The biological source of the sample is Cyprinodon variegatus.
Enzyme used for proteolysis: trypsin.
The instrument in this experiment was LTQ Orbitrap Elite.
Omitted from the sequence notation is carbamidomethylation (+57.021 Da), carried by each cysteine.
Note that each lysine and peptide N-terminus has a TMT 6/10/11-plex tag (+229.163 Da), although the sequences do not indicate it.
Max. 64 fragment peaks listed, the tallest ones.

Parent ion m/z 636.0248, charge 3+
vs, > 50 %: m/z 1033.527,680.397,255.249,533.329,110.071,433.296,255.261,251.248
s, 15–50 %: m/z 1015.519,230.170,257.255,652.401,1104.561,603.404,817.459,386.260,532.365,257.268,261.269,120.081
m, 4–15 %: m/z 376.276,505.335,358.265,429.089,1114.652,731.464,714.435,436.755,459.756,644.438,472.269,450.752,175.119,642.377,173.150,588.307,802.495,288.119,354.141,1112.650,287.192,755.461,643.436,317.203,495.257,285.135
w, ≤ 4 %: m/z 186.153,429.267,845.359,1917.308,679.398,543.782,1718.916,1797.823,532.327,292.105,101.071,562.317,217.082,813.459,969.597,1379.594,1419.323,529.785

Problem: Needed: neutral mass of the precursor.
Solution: The expression (m/z − 1.00728) × 3 evaluates to 1905.053 Da.

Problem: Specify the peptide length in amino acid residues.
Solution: A total of 14 residues.

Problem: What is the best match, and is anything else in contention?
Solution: GVFFHTDAAQAVGK (99%)

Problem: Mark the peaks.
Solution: immonium Q at 101.071, immonium H at 110.071, immonium F at 120.081, TD internal at 217.082, intact tag at 230.170, FH internal at 285.135, b1 at 287.192, TDA internal at 288.119, HTD internal at 354.141, a2 at 358.265, y1 at 376.276, b2 at 386.260, y2 at 433.296, b6-H2O++ at 450.752, b6++ at 459.756, a3 at 505.335, y3 at 532.365, b3 at 533.329, b8-H2O++ at 543.782, b9++ at 588.307, y4 at 603.404, a4 at 652.401, b4 at 680.397, y5-NH3 at 714.435, y5 at 731.464, y6 at 802.495, b5 at 817.459, b7-H2O at 1015.519, b7 at 1033.527, b8 at 1104.561

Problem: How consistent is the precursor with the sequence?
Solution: By calculation the m/z is 636.0244, which means an error of +0.6 ppm.

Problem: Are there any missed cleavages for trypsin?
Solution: None present.